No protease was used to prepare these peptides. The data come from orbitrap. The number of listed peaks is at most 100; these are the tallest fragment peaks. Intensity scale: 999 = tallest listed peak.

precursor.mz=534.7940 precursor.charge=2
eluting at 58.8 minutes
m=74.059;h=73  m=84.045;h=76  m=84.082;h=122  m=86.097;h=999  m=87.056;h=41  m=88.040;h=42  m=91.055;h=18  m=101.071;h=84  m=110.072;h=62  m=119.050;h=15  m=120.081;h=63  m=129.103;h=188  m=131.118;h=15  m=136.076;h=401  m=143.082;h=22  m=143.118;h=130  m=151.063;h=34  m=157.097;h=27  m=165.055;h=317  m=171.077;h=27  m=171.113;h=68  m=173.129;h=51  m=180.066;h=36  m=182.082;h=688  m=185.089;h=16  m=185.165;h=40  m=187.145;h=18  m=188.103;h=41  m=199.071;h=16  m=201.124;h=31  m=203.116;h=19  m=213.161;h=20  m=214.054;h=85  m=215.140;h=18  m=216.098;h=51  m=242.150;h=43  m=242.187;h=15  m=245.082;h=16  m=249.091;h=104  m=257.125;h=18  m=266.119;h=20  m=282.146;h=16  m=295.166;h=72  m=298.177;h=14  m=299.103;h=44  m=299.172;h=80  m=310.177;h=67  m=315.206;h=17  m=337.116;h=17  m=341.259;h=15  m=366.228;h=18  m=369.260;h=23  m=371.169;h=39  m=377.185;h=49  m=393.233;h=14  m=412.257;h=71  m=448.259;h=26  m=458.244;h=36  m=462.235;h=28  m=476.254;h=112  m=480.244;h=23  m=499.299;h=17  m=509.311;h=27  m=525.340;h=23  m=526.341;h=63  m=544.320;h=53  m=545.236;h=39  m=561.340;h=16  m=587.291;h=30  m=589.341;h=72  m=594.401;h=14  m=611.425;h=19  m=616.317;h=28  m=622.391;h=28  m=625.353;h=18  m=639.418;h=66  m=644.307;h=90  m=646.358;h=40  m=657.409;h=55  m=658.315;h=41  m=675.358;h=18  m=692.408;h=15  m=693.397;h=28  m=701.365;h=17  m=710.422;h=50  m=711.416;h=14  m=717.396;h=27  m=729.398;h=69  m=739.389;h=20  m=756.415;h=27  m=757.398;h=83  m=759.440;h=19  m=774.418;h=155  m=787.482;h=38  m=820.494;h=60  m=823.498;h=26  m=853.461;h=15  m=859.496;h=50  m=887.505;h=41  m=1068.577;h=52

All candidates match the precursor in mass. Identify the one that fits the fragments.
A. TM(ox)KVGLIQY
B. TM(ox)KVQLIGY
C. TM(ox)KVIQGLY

(C)

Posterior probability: 0.99
Fragment ions: 86.10 is immonium L/I, 182.08 is y(1)+, 136.08 is immonium Y, 774.42 is b(7)+, 143.12 is internal-GL-CO, 84.08 is immonium K-NH3, 476.25 is b(4)+, 249.09 is b(2)+, 101.07 is immonium Q, 757.40 is b(7)-NH3+, 299.17 is internal-IQG, 84.05 is immonium Q-NH3, 74.06 is a(1)+, 589.34 is b(5)+, 295.17 is y(2)+, 412.26 is b(4)-CH4SO+, 171.11 is internal-GL, 820.49 is y(7)+, 1068.58 is parent+, 710.42 is b(7)-CH4SO+, 377.19 is b(3)+, 242.15 is internal-IQ, 887.51 is b(8)+, 185.17 is internal-VI-CO, 458.24 is b(4)-H2O+, 462.24 is y(4)-H2O+, 756.42 is b(7)-H2O+, 717.40 is b(6)+, 448.26 is a(4)+, 480.24 is y(4)+, 525.34 is b(5)-CH4SO+, 213.16 is internal-VI, 561.34 is a(5)+